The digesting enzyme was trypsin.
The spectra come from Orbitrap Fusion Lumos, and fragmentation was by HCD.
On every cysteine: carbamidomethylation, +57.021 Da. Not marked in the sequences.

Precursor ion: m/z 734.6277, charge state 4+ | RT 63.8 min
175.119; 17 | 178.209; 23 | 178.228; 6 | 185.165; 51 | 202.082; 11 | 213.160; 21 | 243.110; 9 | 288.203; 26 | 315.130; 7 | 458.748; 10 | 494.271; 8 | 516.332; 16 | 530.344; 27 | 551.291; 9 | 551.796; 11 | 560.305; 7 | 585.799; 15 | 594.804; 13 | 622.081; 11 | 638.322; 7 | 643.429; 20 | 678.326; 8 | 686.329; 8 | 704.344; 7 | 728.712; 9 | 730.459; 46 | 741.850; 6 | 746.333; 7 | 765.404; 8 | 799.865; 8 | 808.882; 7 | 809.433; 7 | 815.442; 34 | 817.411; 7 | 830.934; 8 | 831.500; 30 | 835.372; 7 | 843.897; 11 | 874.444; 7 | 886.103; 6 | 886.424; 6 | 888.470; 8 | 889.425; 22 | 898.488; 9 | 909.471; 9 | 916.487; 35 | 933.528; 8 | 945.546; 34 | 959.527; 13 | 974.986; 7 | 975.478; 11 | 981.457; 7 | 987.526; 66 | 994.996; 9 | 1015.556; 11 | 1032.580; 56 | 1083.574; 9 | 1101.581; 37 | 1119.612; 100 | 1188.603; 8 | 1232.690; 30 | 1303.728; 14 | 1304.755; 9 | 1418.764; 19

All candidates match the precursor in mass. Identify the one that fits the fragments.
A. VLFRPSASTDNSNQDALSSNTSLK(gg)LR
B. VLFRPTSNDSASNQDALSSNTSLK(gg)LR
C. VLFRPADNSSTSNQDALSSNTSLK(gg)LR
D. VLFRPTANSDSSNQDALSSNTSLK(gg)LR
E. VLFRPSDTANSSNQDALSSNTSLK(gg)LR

It's E: VLFRPSDTANSSNQDALSSNTSLK(gg)LR. Matched fragment ions of the b and y series: 21 for A, 20 for B, 20 for C, 23 for D and 28 for E.

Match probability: 99%
Fragment annotation:
* 175.119 = y1
* 185.165 = a2
* 202.082 = internal NS
* 213.160 = b2
* 243.110 = internal NQ
* 288.203 = y2
* 315.130 = internal QDA
* 458.748 = b8++
* 494.271 = b9++
* 516.332 = b4
* 530.344 = y3
* 551.291 = b10++
* 551.796 = y9-NH3++
* 560.305 = y9++
* 585.799 = b11-H2O++
* 594.804 = b11++
* 638.322 = b12++
* 643.429 = y4
* 686.329 = b13-H2O++
* 730.459 = y5
* 765.404 = y13-NH3++
* 815.442 = b7
* 830.934 = y14++
* 831.500 = y6
* 843.897 = b16-NH3++
* 874.444 = y15++
* 898.488 = b8-H2O
* 916.487 = b8
* 945.546 = y7
* 959.527 = a9
* 974.986 = y17++
* 987.526 = b9
* 1015.556 = y8-NH3
* 1032.580 = y8
* 1083.574 = b10-H2O
* 1101.581 = b10
* 1119.612 = y9
* 1188.603 = b11
* 1232.690 = y10
* 1303.728 = y11
* 1418.764 = y12